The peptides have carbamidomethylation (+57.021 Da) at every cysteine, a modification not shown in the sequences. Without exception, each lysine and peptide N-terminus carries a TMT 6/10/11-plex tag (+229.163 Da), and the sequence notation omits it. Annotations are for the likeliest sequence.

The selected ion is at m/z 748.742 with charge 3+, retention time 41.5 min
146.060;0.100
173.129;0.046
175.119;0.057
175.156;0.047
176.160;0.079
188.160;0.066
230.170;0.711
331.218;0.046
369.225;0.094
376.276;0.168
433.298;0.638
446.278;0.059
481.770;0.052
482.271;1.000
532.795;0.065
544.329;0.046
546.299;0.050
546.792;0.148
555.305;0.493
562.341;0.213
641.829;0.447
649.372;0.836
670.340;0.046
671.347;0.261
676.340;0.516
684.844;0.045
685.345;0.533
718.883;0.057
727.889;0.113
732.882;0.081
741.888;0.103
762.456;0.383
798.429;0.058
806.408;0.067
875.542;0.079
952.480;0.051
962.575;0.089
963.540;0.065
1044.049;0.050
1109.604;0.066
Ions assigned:
376.28 → y1
433.30 → y2
562.34 → y3
649.37 → y4
762.46 → y5
875.54 → y6
962.58 → y7
331.22 → b1
963.54 → b4
482.27 → b4^2
546.79 → b5^2
641.83 → b6^2
685.35 → b7^2
741.89 → b8^2
798.43 → b9^2
544.33 → y3-H2O
676.34 → b7-H2O^2
732.88 → b8-H2O^2
230.17 → tag ion
Matches: {"TKCDEW[+3.9949]SIISEGK": "probable, 90%"}
Modifications: oxidation to kynurenine on W6; Elemental formula: C89[13C]12H165N20[15N]3O31S; Share of listed intensity explained: 76%; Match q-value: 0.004; Stretches of unproven order: K2-D4

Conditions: Organism: Mus musculus. For digestion, trypsin was used. MS/MS on Q Exactive, fragmentation by HCD.